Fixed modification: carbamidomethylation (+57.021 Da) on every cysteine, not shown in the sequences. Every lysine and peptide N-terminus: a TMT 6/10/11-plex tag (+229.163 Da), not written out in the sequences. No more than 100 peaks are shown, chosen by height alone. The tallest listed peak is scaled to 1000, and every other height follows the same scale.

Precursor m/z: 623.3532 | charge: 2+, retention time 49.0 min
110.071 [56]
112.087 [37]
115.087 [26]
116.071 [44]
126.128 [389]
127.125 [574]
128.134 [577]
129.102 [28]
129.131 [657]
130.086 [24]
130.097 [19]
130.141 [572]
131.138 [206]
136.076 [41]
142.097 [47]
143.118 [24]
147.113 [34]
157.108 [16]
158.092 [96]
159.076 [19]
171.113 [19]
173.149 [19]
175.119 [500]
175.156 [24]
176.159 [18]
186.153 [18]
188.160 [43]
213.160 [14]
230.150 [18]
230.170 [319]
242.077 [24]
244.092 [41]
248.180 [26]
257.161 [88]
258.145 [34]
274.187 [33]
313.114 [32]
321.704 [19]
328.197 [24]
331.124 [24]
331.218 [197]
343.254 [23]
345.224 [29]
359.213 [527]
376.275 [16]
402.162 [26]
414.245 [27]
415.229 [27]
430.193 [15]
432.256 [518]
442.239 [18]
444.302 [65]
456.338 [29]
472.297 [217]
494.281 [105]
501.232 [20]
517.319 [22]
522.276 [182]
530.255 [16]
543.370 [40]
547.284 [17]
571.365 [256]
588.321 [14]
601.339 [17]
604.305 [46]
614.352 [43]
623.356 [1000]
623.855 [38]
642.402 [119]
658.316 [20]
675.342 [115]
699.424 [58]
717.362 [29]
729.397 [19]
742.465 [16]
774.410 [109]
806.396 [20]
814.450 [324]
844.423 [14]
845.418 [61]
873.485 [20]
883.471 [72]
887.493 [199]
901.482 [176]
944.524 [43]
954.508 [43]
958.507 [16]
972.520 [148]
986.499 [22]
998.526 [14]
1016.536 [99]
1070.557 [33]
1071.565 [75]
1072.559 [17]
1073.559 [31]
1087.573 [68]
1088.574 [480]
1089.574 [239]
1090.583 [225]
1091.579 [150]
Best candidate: ELVAGDSAVR
Reliability: very strong
Calculated monoisotopic mass: 1244.6928 Da
Intensity explained: 77%
Backbone bonds with an ion: 9 of 9
Protein: BLOC-2 complex member HPS6 (HPS6, Q86YV9)
Precursor neutral mass: 1244.692 Da
Ion assignments: 112.087 immonium R-NH3 | 126.128 reporter ion | 127.125 reporter ion | 128.134 reporter ion | 129.131 reporter ion | 130.141 reporter ion | 131.138 reporter ion | 143.118 internal VA-CO | 157.108 y1-H2O | 158.092 y1-NH3 | 159.076 internal SA | 171.113 internal VA | 175.119 y1 | 213.160 internal LV | 230.170 tag ion | 244.092 internal AGD | 257.161 y2-NH3 | 258.145 internal SAV | 274.187 y2 | 328.197 y3-NH3 | 331.124 internal AGDS | 331.218 a1 | 345.224 y3 | 359.213 b1 | 414.245 y4-H2O | 415.229 y4-NH3 | 432.256 y4 | 444.302 a2 | 472.297 b2 | 530.255 y5-NH3 | 543.370 a3 | 547.284 y5 | 571.365 b3 | 604.305 y6 | 614.352 parent-H2O^2+ | 623.356 parent^2+ | 623.855 parent^2+ 13C | 642.402 b4 | 658.316 y7-NH3 | 675.342 y7 | 699.424 b5 | 774.410 y8 | 814.450 b6 | 873.485 a7 | 883.471 b7-H2O | 887.493 y9 | 901.482 b7 | 944.524 a8 | 954.508 b8-H2O | 972.520 b8

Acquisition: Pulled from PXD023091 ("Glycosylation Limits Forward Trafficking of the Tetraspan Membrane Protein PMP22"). Taxonomy: Homo sapiens. Cleaved with trypsin. Ions fragmented via HCD.